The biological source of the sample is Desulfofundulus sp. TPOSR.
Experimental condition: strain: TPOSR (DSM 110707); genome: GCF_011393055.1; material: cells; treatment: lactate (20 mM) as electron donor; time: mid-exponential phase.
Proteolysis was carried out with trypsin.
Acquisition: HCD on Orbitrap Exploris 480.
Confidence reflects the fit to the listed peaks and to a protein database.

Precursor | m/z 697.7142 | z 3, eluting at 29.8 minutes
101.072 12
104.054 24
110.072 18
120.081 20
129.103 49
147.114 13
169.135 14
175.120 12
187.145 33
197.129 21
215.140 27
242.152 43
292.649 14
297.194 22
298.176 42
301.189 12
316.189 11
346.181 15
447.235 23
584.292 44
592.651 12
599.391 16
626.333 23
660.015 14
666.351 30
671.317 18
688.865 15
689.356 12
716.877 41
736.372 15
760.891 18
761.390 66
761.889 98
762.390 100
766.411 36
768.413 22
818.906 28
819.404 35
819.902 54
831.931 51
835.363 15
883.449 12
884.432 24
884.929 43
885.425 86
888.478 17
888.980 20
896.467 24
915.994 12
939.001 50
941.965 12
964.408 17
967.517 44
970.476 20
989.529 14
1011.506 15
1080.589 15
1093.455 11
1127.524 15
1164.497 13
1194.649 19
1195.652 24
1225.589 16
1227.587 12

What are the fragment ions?
  175.120 y(1) +R
  346.181 y(3) +GN
  447.235 y(4) +T
  584.292 y(5) +H
  292.649 y(5)++
  768.413 y(7) +AL
  896.467 y(8) +Q
  967.517 y(9) +A
  1080.589 y(10) +L
  1194.649 y(11) +N
  666.351 y(12)++ +H
  716.877 y(13)++ +T
  766.411 y(14)++ +V
  831.931 y(15)++ +M
  888.478 y(16)++ +L
  592.651 y(16)+++
  939.001 y(17)++ +T
  626.333 y(17)+++
  989.529 y(18)++ +T
  660.015 y(18)+++
  215.140 b(2) +LT
  316.189 b(3) +T
  1195.652 b(11)
  197.129 b(2)-H2O
  298.176 b(3)-H2O
  688.865 b(13)-H2O++
  689.356 b(13)-NH3++
  187.145 a(2)
  101.072 immonium Q
  104.054 immonium M
  110.072 immonium H
  888.980 y(16)++ isotope

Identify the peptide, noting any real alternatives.
LTTLMVTHNLAQALHTGNR (prob. 0.99)